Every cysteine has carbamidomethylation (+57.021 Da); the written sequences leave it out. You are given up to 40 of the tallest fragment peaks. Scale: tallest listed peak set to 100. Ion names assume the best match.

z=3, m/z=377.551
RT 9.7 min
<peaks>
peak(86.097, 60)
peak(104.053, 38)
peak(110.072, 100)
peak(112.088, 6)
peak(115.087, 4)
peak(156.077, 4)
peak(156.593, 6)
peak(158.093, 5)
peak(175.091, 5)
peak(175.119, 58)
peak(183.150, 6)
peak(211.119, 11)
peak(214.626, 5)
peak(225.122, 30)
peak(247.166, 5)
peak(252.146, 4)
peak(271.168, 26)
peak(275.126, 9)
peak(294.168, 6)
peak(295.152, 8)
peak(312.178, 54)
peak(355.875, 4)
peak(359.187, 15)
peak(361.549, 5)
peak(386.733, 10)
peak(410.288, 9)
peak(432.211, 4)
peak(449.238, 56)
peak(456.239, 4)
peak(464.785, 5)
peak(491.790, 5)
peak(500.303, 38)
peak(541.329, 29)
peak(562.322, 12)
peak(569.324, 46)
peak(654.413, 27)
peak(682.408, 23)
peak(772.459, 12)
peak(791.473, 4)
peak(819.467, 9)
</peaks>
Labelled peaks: 86.097 -> L/I immonium; 104.053 -> M immonium; 110.072 -> H immonium; 112.088 -> R-NH3 immonium; 156.593 -> y2++; 158.093 -> y1-NH3; 175.091 -> a2; 175.119 -> y1; 225.122 -> y3++; 275.126 -> int(HH); 294.168 -> y2-H2O; 295.152 -> y2-NH3; 312.178 -> y2; 359.187 -> b3; 386.733 -> y6++; 432.211 -> y3-NH3; 449.238 -> y3; 456.239 -> b4; 464.785 -> y7++; 491.790 -> y8-NH3++; 500.303 -> y8++; 541.329 -> a5; 562.322 -> y4; 569.324 -> b5; 654.413 -> a6; 682.408 -> b6; 772.459 -> y6; 791.473 -> a7; 819.467 -> b7
Best match: MARPIIHHR
ID confidence: 0.99
PTMs: none
Chemical formula: C49H83N19O10S
Backbone bonds with an ion: 8 of 8
Protein match: Soluble hydrogenase, small subunit (NITINOP_2642, A0A0S4KWQ8)
Location: 22-30
Taxon: Candidatus Nitrospira
Measured neutral mass: 1129.631 Da

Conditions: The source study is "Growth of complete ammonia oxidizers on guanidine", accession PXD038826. The sample was taken from Candidatus Nitrospira inopinata. The peptides result from digestion with trypsin. Instrument: Q Exactive HF (fragmentation by HCD).